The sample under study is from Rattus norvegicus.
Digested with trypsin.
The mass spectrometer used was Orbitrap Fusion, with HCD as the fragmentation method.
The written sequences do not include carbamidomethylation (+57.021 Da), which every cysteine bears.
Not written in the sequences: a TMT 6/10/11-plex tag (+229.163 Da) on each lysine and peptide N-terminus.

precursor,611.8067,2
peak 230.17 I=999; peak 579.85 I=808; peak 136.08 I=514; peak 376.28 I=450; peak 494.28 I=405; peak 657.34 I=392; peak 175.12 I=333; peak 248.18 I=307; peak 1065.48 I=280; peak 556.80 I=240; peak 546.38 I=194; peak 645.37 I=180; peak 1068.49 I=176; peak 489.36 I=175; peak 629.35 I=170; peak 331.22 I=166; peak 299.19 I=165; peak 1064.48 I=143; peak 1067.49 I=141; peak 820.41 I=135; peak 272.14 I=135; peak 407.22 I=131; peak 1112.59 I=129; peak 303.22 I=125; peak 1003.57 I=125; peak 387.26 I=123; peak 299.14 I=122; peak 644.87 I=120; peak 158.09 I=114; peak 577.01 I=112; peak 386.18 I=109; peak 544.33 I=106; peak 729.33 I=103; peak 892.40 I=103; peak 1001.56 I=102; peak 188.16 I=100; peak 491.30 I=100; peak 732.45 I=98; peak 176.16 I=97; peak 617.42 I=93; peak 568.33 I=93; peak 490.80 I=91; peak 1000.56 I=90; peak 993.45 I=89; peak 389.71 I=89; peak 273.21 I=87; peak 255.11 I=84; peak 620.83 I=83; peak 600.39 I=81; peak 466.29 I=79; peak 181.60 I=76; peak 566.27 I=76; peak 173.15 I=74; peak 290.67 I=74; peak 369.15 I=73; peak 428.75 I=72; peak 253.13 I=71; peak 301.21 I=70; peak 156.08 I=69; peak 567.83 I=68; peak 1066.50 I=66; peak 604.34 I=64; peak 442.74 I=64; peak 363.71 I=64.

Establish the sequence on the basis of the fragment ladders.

For the precursor at m/z 611.8067 in charge state 2+, the neutral mass is 1221.599 Da.

y ladder from the C-terminus, baseline water + proton = 19.018:
y1 175.12: +156.10 = R
y(n) 566.27: +391.15 = a gap of unknown composition
y(n) 729.33: +163.06 = Y
y(n) 892.40: +163.07 = Y
Last y ion to MH+: 330.21 = T with the terminal +229.16

b series, read from the N-terminus, beginning at a proton (1.007):
b1 331.22: +330.21 = T with the terminal +229.16
b2 494.28: +163.06 = Y
b3 657.34: +163.06 = Y
b4 820.41: +163.07 = Y
Subtracting water and the last b ion from MH+: 384.19 = a gap of unknown composition

From b 820.41, y 175.12 and the neutral mass: 228.08 = maybe M + P, or N + N; order not shown

From these steps alone: TYYY<gap 228.08>R.

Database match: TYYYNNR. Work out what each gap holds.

228.08 = NN (calculated 228.086)
The peptide's calculated mass is 1221.598 Da.

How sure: almost certain
Annotated peaks:
175.12 y1+
566.27 y4+
729.33 y5+
892.40 y6+
331.22 b1+
494.28 b2+
657.34 b3+
820.41 b4+
158.09 y1-NH3+
272.14 y2-NH3+
386.18 y3-NH3+
303.22 a1+
466.29 a2+
629.35 a3+
136.08 immonium Y
230.17 whole tag